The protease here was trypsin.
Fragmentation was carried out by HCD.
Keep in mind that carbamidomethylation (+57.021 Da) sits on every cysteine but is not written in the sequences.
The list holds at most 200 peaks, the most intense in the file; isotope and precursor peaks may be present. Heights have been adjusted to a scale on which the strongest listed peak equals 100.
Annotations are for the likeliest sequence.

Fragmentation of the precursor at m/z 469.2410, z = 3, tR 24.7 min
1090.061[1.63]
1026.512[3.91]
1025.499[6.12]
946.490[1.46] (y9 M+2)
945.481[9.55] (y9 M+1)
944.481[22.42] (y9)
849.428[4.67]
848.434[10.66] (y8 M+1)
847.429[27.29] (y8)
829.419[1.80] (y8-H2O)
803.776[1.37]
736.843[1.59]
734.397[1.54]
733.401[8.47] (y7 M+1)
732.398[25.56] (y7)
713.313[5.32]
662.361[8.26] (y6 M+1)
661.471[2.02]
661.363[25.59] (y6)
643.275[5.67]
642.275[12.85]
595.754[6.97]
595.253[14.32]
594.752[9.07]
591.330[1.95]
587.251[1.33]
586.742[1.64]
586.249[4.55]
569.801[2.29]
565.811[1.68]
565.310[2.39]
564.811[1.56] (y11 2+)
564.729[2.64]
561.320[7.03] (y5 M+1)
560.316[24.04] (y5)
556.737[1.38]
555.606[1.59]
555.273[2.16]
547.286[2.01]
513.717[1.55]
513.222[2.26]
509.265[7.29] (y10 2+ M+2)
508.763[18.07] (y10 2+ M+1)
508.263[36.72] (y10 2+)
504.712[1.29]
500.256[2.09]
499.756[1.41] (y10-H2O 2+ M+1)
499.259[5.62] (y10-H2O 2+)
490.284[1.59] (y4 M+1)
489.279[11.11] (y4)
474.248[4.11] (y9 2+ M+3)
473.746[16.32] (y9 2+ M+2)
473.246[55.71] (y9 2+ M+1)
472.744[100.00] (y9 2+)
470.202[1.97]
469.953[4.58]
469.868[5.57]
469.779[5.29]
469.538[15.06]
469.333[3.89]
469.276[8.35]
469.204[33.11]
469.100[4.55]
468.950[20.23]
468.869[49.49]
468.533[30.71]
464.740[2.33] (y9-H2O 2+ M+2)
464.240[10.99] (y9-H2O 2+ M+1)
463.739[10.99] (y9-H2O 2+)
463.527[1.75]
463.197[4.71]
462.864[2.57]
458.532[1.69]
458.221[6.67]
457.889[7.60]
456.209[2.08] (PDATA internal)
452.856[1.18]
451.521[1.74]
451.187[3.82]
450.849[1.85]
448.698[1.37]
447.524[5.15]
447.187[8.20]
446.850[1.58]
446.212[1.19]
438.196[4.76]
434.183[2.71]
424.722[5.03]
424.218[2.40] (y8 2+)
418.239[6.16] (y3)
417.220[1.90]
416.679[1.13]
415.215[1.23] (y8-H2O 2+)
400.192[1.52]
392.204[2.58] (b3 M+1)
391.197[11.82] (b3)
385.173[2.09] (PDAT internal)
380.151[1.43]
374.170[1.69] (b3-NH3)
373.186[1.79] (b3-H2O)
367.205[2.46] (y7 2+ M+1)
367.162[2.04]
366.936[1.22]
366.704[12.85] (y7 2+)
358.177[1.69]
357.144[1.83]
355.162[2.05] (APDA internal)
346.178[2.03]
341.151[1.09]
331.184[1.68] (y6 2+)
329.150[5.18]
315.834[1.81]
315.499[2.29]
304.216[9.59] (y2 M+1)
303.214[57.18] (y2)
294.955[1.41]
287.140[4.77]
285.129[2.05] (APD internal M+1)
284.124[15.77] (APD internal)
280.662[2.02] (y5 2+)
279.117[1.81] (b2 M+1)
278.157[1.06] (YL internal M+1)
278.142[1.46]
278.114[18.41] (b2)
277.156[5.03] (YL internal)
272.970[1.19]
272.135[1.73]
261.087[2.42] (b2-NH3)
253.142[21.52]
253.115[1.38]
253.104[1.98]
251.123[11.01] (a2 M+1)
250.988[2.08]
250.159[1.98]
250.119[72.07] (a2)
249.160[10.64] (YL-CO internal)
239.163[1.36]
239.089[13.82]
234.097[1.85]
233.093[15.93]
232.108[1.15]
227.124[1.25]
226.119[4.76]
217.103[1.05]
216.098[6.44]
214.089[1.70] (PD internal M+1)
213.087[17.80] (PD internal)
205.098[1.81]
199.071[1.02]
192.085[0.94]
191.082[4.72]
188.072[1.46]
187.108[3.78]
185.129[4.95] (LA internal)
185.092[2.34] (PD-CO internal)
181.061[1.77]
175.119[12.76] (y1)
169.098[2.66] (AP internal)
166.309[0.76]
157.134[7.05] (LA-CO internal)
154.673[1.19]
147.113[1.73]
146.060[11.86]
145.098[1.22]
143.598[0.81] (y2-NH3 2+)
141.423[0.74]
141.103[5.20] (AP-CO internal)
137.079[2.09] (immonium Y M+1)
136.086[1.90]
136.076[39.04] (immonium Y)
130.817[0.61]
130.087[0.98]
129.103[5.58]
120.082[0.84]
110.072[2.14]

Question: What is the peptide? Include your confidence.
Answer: NYLAPDATAADKR
Posterior probability: 0.99
Other possibilities: nothing close

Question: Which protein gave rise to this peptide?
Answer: AF4/FMR2 family member 4 (AFF4, Q9UHB7), residues 985 to 997.